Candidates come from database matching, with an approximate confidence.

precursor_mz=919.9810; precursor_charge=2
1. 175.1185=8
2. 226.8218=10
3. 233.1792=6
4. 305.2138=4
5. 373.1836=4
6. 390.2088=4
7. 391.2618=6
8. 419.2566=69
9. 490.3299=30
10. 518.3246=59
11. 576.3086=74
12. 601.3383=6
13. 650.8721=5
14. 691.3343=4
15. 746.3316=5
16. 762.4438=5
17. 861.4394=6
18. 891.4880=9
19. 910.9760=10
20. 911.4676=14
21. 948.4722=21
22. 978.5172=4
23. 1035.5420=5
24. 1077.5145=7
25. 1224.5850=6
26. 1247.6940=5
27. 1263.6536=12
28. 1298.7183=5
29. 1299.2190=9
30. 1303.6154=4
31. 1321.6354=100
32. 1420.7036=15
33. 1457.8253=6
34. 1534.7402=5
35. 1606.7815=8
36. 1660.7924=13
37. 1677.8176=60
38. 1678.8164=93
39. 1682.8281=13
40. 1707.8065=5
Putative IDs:
- [TMTpro]-NVPFESGIDSVGSAR, 99%
Precursor error: -1.1 ppm | Explained intensity: 65% | Bonds covered: 11 of 14 | Neutral mass: 1837.947 Da | Order not shown by the fragments: S10-V11, G12-A14
Explained peaks:
1. 175.1185=8 y1
2. 226.8218=10 ?
3. 233.1792=6 ?
4. 305.2138=4 whole tag
5. 373.1836=4 y4-NH3
6. 390.2088=4 y4
7. 391.2618=6 a1
8. 419.2566=69 b1
9. 490.3299=30 a2
10. 518.3246=59 b2
11. 576.3086=74 y6
12. 601.3383=6 ?
13. 650.8721=5 ?
14. 691.3343=4 y7
15. 746.3316=5 ?
16. 762.4438=5 b4
17. 861.4394=6 y9
18. 891.4880=9 b5
19. 910.9760=10 precursor-H2O++
20. 911.4676=14 precursor-NH3++
21. 948.4722=21 y10
22. 978.5172=4 b6
23. 1035.5420=5 b7
24. 1077.5145=7 y11
25. 1224.5850=6 y12
26. 1247.6940=5 ?
27. 1263.6536=12 b9
28. 1298.7183=5 ?
29. 1299.2190=9 ?
30. 1303.6154=4 y13-H2O
31. 1321.6354=100 y13
32. 1420.7036=15 y14
33. 1457.8253=6 ?
34. 1534.7402=5 ?
35. 1606.7815=8 ?
36. 1660.7924=13 ?
37. 1677.8176=60 ?
38. 1678.8164=93 ?
39. 1682.8281=13 ?
40. 1707.8065=5 ?

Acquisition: Protein digestion was performed with trypsin. The mass spectrometer was Orbitrap Fusion Lumos.